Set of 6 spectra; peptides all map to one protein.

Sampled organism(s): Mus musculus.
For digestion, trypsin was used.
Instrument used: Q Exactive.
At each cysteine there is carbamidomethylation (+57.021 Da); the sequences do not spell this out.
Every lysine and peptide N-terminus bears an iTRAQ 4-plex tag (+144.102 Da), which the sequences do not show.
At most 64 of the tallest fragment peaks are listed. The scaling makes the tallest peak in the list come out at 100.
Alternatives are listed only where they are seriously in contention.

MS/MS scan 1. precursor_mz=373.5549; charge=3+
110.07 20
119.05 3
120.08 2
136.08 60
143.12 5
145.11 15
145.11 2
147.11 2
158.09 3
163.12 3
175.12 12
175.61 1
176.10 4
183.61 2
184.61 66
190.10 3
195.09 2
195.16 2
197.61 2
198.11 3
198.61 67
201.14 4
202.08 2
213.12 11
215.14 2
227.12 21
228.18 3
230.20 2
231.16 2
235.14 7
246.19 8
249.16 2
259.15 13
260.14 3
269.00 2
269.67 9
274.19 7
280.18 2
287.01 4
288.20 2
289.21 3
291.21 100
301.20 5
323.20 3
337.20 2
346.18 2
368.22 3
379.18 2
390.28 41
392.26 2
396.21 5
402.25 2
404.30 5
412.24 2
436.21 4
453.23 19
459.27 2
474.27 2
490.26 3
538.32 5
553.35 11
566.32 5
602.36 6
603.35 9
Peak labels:
291.21  y1+
390.28  y2+
553.35  y3+
259.15  b1+
396.21  b2+
198.61  b2++
453.23  b3+
227.12  b3++
566.32  b4+
274.19  y1-NH3+
379.18  b2-NH3+
190.10  b2-NH3++
436.21  b3-NH3+
231.16  a1+
368.22  a2+
538.32  a4+
195.09  internal HG
110.07  Imm-H
136.08  Imm-Y
145.11  tag ion
Likeliest peptide: NHGLYVK, probability 0.99

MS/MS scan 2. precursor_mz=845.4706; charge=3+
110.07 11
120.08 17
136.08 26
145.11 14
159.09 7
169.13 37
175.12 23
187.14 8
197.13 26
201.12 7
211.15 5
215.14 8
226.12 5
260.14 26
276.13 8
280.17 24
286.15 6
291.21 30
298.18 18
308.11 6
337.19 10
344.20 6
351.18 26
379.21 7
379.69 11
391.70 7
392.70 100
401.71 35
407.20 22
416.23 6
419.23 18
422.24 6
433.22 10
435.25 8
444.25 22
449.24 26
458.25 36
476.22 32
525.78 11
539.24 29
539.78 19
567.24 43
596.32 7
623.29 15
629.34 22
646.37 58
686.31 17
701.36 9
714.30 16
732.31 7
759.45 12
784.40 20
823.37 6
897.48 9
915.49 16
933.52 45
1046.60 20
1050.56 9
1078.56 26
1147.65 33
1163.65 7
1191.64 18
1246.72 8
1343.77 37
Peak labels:
175.12  y1+
646.37  y5+
759.45  y6+
933.52  y8+
1046.60  y9+
1147.65  y10+
1246.72  y11+
1343.77  y12+
419.23  b2+
701.36  b5+
351.18  b5++
401.71  b6++
915.49  b7+
458.25  b7++
1078.56  b8+
539.78  b8++
1191.64  b9+
596.32  b9++
286.15  y2-NH3+
433.22  y3-NH3+
629.34  y5-NH3+
784.40  b6-H2O+
392.70  b6-H2O++
897.48  b7-H2O+
449.24  b7-H2O++
1050.56  a8+
1163.65  a9+
169.13  internal PV-CO
187.14  internal TL-CO
197.13  internal PV
201.12  internal VT
211.15  internal LP
215.14  internal TL
226.12  internal PQ
276.13  internal FQ
280.17  internal PVT-H2O
298.18  internal PVT
344.20  internal PVF
110.07  Imm-H
120.08  Imm-F
136.08  Imm-Y
145.11  tag ion
Likeliest peptide: HHGPQTLYLPVTLSSIPVFQR, probability 0.99

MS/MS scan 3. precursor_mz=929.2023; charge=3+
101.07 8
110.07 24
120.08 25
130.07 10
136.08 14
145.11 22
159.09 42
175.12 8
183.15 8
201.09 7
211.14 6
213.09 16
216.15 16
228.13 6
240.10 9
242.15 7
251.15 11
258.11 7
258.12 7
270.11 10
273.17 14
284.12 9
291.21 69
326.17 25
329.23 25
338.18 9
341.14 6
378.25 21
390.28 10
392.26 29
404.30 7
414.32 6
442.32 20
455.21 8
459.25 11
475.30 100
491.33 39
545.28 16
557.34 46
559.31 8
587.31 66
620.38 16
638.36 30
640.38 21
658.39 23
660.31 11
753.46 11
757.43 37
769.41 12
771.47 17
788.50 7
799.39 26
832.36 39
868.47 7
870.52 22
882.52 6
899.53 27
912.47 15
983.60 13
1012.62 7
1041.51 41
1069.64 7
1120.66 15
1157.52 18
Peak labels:
291.21  y1+
392.26  y2+
491.33  y3+
620.38  y4+
757.43  y5+
870.52  y6+
983.60  y7+
1120.66  y8+
216.15  b1+
329.23  b2+
442.32  b3+
557.34  b4+
658.39  b5+
771.47  b6+
899.53  b7+
1012.62  b8+
1069.64  b9+
640.38  b5-H2O+
753.46  b6-H2O+
414.32  a3+
213.09  internal PD
242.15  internal LQ
251.15  internal HL
270.11  internal GPD
284.12  internal PDA
338.18  internal TVH
341.14  internal GPDA
101.07  Imm-Q
110.07  Imm-H
145.11  tag ion
Likeliest peptide: ALLDTLQLGPDALTVHLIHEVTK, probability 0.99

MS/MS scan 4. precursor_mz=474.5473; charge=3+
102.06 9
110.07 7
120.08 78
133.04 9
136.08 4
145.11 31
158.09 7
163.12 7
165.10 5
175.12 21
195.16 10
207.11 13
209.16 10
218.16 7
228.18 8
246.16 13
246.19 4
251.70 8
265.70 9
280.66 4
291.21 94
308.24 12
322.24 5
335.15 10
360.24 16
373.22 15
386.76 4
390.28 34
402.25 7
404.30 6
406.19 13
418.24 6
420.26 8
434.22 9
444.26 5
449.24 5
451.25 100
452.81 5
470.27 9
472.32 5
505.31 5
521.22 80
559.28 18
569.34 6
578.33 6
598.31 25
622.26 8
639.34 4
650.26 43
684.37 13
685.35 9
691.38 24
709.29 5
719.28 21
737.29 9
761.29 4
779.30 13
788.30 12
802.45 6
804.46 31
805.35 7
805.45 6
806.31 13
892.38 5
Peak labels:
291.21  y1+
451.25  y2+
598.31  y3+
685.35  y4+
246.16  b1+
406.19  b2+
521.22  b3+
650.26  b4+
737.29  b5+
434.22  y2-NH3+
719.28  b5-H2O+
806.31  b6-H2O+
218.16  a1+
622.26  a4+
709.29  a5+
102.06  Imm-E
120.08  Imm-F
133.04  Imm-C(cam)
145.11  tag ion
Likeliest peptide: TCDESSFCK, probability 0.99

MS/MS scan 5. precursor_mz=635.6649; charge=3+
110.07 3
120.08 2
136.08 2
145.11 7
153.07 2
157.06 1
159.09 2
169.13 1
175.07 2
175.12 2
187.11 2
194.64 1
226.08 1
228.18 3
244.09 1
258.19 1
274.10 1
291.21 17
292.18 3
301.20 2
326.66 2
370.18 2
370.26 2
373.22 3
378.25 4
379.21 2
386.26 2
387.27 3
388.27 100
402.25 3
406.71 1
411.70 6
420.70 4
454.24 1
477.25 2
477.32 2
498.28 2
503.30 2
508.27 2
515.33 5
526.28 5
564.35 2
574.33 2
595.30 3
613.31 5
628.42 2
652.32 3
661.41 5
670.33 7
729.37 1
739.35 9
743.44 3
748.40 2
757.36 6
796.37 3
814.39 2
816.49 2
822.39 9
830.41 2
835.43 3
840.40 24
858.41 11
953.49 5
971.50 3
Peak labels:
291.21  y1+
388.27  y2+
194.64  y2++
503.30  y3+
574.33  y4+
748.40  y6+
835.43  y7+
292.18  b1+
379.21  b2+
526.28  b3+
613.31  b4+
670.33  b5+
757.36  b6+
858.41  b7+
971.50  b8+
370.26  y2-H2O+
508.27  b3-H2O+
595.30  b4-H2O+
652.32  b5-H2O+
739.35  b6-H2O+
840.40  b7-H2O+
953.49  b8-H2O+
498.28  a3+
729.37  a6+
157.06  internal SS-H2O
175.07  internal SS
187.11  internal VS
274.10  internal SAD
120.08  Imm-F
145.11  tag ion
Likeliest peptide: FSFSGSTLVSSSADPK, probability 0.99

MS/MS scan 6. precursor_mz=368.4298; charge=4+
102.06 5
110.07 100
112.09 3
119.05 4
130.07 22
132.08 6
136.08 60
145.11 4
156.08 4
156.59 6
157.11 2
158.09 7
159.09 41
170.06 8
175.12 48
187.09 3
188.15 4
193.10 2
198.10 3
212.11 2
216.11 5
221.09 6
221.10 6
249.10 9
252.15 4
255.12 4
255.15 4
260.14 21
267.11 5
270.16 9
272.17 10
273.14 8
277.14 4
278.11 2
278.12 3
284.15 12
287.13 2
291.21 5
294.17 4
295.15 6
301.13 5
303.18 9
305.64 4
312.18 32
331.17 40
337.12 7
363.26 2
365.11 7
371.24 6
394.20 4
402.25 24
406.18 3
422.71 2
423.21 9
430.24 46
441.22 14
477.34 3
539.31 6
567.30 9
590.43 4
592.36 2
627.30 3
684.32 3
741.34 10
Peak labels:
175.12  y1+
312.18  y2+
156.59  y2++
441.22  y3+
627.30  y4+
684.32  y5+
741.34  y6+
260.14  b1+
331.17  b2+
430.24  b3+
567.30  b4+
284.15  b4++
394.20  b6++
422.71  b7++
157.11  y1-H2O+
158.09  y1-NH3+
294.17  y2-H2O+
295.15  y2-NH3+
423.21  y3-H2O+
212.11  y3-H2O++
305.64  y4-NH3++
303.18  a2+
402.25  a3+
539.31  a4+
193.10  internal YG-CO
221.09  internal YG
249.10  internal EH-H2O
267.11  internal EH
273.14  internal HY-CO
278.11  internal YGG
301.13  internal HY
102.06  Imm-E
110.07  Imm-H
112.09  Imm-R-NH3
136.08  Imm-Y
159.09  Imm-W
145.11  tag ion
Likeliest peptide: DAVHYGGWEHR, probability 0.99

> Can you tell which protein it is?
Neutral alpha-glucosidase AB (Ganab, Q8BHN3).

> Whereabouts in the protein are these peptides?
TCDESSFCK (40-48), ALLDTLQLGPDALTVHLIHEVTK (62-84), NHGLYVK (485-491), DAVHYGGWEHR (559-569), HHGPQTLYLPVTLSSIPVFQR (785-805), FSFSGSTLVSSSADPK (865-880).

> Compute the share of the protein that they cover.
Residue count: 87 covered of 944 total (9%).